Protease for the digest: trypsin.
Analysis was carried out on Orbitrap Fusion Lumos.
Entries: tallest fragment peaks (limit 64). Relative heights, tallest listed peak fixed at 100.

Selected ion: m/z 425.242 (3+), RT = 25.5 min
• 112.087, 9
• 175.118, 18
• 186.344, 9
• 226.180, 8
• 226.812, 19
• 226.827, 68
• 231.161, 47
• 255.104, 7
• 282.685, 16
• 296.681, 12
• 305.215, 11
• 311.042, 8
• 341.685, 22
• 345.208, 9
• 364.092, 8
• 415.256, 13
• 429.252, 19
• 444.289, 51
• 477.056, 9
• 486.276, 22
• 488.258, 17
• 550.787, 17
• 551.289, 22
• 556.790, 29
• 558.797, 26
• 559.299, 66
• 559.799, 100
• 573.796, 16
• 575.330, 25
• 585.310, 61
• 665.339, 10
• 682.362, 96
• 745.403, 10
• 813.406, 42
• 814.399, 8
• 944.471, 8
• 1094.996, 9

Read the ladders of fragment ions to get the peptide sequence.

The neutral mass is 1272.704 Da for the 3+ precursor at m/z 425.242.

y ions read from the C-terminal end; the starting point is water plus a proton (19.018):
y1 175.118: +156.100 = R
y(n) 488.258: +313.140 = a stretch of undetermined residues
y(n) 585.310: +97.052 = P
y(n) 682.362: +97.052 = P
y(n) 813.406: +131.044 = M
Step from the last y ion to MH+: 460.31 = R with the terminal +304.21

What the steps support is [TMTpro]-RMPP[313.140 Da]R; they leave the rest open.

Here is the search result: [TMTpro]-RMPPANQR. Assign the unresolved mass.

Gap 313.140 -> ANQ (313.139)
Whole peptide: calculated 1272.705 Da, measured 1272.704.

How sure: confident
Fragment matches:
- R-17 immonium, 112.087
- y1, 175.118
- b1^2+, 231.161
- b2^2+, 296.681
- cleaved tag, 305.215
- y6^2+, 341.685
- b3^2+, 345.208
- b5^2+, 429.252
- b6^2+, 486.276
- y4, 488.258
- b2-17, 575.330
- y5, 585.310
- y6-17, 665.339
- y6, 682.362
- y7, 813.406